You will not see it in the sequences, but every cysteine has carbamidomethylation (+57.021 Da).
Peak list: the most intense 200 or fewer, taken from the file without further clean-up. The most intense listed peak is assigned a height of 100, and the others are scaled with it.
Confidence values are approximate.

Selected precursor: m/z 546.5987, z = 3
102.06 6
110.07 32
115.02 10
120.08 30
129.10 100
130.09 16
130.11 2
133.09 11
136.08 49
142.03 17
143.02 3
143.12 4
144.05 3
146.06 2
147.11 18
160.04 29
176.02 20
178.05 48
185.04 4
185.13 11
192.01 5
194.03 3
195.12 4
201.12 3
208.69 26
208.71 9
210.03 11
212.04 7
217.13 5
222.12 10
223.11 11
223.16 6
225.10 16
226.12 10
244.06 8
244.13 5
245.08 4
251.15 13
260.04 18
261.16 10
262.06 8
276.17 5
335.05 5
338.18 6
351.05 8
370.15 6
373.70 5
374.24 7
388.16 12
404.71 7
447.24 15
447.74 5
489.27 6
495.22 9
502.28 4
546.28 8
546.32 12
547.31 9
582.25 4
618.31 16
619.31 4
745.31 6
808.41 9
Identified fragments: y1 +K 147.11 | y2 +N 261.16 | y3 +L 374.24 | y4 +D 489.27 | y5 +E 618.31 | y6++ +K 373.70 | y7++ +F 447.24 | b3 +YSH 388.16 | b6 +LED 745.31 | y1-H2O 129.10 | y1-NH3 130.09 | y2-NH3 244.13 | b3-H2O 370.15 | a2 223.11 | internal SHL 338.18 | internal HLED 495.22 | immonium E 102.06 | immonium H 110.07 | immonium F 120.08 | immonium Y 136.08 | y1-H2O isotope 130.11 | y7++ isotope 447.74 | y5 isotope 619.31
Suggested sequence: YSHLEDFKEDLNK (99%)
Mods: none
Formula: C73H108N18O25
Mass error: +0.6 ppm
Explained intensity: 48%
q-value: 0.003
Order not shown by the fragments: Y1-H3, L4-D6

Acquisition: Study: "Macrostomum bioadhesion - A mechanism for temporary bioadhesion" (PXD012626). The sample comes from Macrostomum lignano. Proteins were digested with trypsin. The instrument was Q Exactive, and the fragmentation method was HCD.